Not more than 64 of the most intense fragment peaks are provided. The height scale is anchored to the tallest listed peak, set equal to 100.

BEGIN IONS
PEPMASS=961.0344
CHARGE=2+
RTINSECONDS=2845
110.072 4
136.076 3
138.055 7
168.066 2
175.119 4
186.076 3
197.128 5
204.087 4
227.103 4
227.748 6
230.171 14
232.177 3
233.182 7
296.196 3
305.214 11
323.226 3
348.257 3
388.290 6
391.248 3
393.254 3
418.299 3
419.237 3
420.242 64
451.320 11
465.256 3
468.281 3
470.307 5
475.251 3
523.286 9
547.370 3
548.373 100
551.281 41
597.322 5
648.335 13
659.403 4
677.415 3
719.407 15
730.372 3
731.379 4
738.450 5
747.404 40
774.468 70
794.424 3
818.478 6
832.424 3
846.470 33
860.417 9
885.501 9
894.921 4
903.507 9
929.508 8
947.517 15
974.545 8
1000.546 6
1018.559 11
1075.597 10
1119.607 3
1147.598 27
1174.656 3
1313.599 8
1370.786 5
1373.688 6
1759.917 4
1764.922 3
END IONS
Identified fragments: 197.128 -> PV internal, 227.103 -> EP internal, 296.196 -> PVV internal, 305.214 -> cleaved tag, 420.242 -> b1, 451.320 -> y1, 468.281 -> PVVTA internal, 523.286 -> a2, 548.373 -> y2, 551.281 -> b2, 597.322 -> PVVTAE internal, 648.335 -> b3, 659.403 -> y3-H2O, 677.415 -> y3, 719.407 -> a4, 747.404 -> b4, 774.468 -> y4, 818.478 -> a5, 846.470 -> b5, 885.501 -> y5-H2O, 903.507 -> y5, 929.508 -> b6-H2O, 947.517 -> b6, 974.545 -> y6, 1000.546 -> b7-H2O, 1018.559 -> b7, 1075.597 -> y7, 1119.607 -> a8, 1147.598 -> b8, 1174.656 -> y8, 1370.786 -> y10, 1373.688 -> b10
Top hit: [TMTpro]-DMPVVTAEPEPK[TMTpro]
Reliability: 99%
Molecular formula: C73[13C]14H143N15[15N]4O26S
Precursor error: +1.0 ppm
Bonds covered: 11 of 11
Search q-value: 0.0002
Source protein: NK-tumor recognition protein (NKTR, P30414)
Location: 300-311
Species: Homo sapiens
Neutral mass: 1920.054 Da
Residues whose order the peaks leave open: none

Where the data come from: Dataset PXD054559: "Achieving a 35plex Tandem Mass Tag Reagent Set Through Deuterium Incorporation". The sample is from Homo sapiens. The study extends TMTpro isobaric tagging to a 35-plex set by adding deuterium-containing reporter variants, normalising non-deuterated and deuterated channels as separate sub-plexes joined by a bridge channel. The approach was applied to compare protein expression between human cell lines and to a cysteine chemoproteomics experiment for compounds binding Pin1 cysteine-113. Sample conditions: material: cells. The proteins underwent trypsin digestion. Dissociation method: HCD.